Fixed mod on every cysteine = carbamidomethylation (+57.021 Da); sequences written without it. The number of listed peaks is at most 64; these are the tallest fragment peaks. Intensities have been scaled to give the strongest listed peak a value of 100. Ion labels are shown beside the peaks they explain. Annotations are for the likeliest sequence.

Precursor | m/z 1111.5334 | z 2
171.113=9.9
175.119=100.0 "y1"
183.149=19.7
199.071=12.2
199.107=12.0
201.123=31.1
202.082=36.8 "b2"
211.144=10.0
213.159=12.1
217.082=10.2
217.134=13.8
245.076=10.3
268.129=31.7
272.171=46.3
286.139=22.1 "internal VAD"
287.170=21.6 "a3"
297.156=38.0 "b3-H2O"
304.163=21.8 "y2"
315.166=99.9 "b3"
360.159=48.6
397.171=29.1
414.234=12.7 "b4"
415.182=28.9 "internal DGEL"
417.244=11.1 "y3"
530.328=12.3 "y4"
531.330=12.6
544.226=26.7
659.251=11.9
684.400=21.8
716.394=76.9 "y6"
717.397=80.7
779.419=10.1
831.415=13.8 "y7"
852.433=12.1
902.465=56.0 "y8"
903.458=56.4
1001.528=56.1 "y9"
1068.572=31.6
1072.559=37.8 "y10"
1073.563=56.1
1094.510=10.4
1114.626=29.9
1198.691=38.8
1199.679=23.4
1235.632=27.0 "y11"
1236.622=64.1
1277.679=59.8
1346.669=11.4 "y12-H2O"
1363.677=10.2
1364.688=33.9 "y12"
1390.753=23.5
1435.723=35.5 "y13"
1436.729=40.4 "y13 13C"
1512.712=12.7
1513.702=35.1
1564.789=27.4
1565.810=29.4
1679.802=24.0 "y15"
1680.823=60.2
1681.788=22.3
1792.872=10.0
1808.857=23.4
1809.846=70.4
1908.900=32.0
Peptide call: NSLVEDEAQ[+0.9840]YAVADGELLER (55%); NSLVEDEAQYAVADGELLER with an M+1 precursor (30%)
Deamidation and a 13C precursor both add about 1 Da.
Taxon: Phaeodactylum tricornutum

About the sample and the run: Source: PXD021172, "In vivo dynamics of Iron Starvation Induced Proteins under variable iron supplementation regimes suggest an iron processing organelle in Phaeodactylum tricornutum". The material is from Phaeodactylum tricornutum. enzyme=trypsin. These spectra were measured on Q Exactive Plus.